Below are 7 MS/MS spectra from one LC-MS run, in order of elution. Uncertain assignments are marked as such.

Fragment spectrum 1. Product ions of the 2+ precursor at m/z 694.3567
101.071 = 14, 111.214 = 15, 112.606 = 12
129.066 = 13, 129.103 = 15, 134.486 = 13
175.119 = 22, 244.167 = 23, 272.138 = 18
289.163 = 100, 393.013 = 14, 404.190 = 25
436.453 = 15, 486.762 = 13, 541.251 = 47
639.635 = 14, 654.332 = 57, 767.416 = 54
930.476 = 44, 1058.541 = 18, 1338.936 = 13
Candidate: no peptide assigned

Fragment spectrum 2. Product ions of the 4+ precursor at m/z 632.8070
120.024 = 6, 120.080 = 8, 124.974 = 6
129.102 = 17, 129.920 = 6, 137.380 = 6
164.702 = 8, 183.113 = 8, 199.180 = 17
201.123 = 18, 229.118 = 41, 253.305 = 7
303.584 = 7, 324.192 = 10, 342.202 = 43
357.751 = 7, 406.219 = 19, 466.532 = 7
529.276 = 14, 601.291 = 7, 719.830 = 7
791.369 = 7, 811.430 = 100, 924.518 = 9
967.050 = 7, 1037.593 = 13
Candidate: unidentified
Seems to contain ions of: EVIIPLGGNEPK, charge 2, m/z 633.36; its peaks: 229.118 (b2), 342.202 (b3), 601.291 (y6), 811.430 (y8), 924.518 (y9), 1037.593 (y10)

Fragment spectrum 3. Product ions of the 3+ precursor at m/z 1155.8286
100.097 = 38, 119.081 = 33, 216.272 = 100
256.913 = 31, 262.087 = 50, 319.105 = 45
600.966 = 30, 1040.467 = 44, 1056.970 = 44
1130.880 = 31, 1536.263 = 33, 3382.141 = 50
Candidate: TC(+57.02)GAGYTAEC(+57.02)VAIGGLEEQEEEAPKDC(+57.02)TEYK, about even
Matched peaks: 1040.467 (y8), 262.087 (b2), 319.105 (b3)

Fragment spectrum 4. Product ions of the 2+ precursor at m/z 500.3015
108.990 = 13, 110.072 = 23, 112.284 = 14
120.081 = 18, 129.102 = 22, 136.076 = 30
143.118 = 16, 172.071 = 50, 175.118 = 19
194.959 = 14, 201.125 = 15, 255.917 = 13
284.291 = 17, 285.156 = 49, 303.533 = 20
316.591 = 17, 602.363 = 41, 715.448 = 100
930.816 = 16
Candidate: NGILSLNLR, highly likely
Calculated mass: 998.5873 Da
Protein: Importin subunit alpha (H312_00360, A0A059F5F3)
Taxon: Anncaliia algerae
Residues the ladder does not order: N1-G2, S5-L8
Matched peaks: 175.118 (y1), 602.363 (y5), 715.448 (y6), 172.071 (b2), 285.156 (b3), 201.125 (int(LS))

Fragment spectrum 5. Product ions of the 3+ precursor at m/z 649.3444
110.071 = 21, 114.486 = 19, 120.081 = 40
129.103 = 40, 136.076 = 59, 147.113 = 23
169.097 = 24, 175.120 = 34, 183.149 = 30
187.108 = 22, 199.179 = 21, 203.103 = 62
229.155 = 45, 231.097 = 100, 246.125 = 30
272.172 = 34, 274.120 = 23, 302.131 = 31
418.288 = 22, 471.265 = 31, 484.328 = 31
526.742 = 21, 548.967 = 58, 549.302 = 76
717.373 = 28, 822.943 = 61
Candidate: TEAPPIQEMVQTHLVPR, more likely than not
Matched peaks: 175.120 (y1), 272.172 (y2), 484.328 (y4), 822.943 (y14^2), 548.967 (y14^3), 231.097 (b2), 302.131 (b3), 717.373 (y12-NH3^2), 203.103 (a2), 169.097 (int(AP)), 110.071 (immonium H), 549.302 (y14^3+i)

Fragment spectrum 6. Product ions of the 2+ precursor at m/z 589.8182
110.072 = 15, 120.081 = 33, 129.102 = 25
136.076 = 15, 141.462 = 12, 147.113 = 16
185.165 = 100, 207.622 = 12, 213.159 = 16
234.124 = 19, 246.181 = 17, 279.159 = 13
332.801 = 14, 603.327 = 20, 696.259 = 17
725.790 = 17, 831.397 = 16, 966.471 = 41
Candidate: LVDTFLEDVK, highly likely
Calculated mass: 1177.6231 Da
Protein: Alpha-1-antiproteinase (SERPINA1, P34955)
Taxon: Bos taurus
Residues the ladder does not order: L1-V2, D3-F5, L6-D8
Matched peaks: 147.113 (y1), 246.181 (y2), 603.327 (y5), 966.471 (y8), 213.159 (b2), 129.102 (y1-H2O), 185.165 (a2), 120.081 (immonium F)

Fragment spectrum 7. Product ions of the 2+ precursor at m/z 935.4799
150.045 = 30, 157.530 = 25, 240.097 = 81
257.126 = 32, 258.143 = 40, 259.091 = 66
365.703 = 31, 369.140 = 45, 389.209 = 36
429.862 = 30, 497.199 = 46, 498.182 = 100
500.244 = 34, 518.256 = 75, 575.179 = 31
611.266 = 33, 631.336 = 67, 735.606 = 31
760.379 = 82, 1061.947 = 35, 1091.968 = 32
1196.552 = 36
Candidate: QQEELQQLIEIENQK, highly likely
Calculated mass: 1868.9480 Da
Protein: Uncharacterized protein (H312_03032, A0A059EXF8)
Taxon: Anncaliia algerae
Residues the ladder does not order: E3-I9, N13-K15
Matched peaks: 389.209 (y3), 518.256 (y4), 631.336 (y5), 760.379 (y6), 257.126 (b2), 258.143 (y2-NH3), 500.244 (y4-H2O), 240.097 (b2-NH3), 369.140 (b3-NH3), 497.199 (b4-H2O), 498.182 (b4-NH3), 611.266 (b5-NH3), 259.091 (int(EE))

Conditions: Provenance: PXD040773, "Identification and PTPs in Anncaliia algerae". The sample was taken from Anncaliia algerae. Recorded for this sample: material: purified polar tubes from germinated spores; extract: sequential extract: 2.5% SDS, then 2.5% SDS with 100 mM DTT. The protein sample was treated with trypsin for digestion. Instrument = Q Exactive HF; fragmentation = HCD.